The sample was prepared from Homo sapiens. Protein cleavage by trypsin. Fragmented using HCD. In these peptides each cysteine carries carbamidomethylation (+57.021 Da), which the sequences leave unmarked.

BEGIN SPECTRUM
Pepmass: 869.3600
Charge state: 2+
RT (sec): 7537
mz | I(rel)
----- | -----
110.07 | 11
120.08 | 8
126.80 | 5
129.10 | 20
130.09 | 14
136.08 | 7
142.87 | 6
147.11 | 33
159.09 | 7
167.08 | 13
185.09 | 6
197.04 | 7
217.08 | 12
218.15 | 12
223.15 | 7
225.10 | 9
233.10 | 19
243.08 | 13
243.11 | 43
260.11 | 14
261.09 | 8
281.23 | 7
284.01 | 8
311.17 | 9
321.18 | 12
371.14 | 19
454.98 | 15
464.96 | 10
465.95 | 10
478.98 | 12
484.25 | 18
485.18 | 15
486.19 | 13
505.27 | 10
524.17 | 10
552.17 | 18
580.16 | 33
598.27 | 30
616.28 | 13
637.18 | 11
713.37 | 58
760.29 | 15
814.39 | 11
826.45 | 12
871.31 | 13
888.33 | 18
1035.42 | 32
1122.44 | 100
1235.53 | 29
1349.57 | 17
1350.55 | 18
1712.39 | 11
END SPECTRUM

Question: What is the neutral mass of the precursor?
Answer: Take the m/z, subtract 1.00728, multiply what remains by 2, and you get 1736.705 Da.

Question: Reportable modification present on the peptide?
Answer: Yes, report deamidation on Q8.

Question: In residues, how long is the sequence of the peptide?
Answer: Its length is 14 residues.

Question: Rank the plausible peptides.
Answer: EMQNLSFQ(deam)DCYSSK
How sure: 99%
Could also be: none found

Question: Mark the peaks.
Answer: 120.08 imm(F); 129.10 y1-H2O; 130.09 y1-NH3; 136.08 imm(Y); 147.11 y1; 233.10 a2; 243.08 b2-H2O; 243.11 QN internal; 260.11 MQ internal; 261.09 b2; 321.18 y3; 371.14 b3-H2O; 484.25 y4; 485.18 b4-H2O; 598.27 b5-H2O; 616.28 b5; 871.31 y7-NH3; 888.33 y7; 1035.42 y8; 1122.44 y9; 1235.53 y10; 1349.57 y11

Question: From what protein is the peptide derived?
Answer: Enoyl-CoA hydratase, mitochondrial (ECHS1, P30084), residues 102 to 115.

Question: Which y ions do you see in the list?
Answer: y1, y3, y4, y7, y8, y9, y10 and y11.

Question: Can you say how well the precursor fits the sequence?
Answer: Since the calculated m/z is 869.3584, the error works out to +1.9 ppm.

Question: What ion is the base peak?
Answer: The ion y9 gives the peak at m/z 1122.44; it corresponds to the last 9 residues (SFQDCYSSK), charge 1+.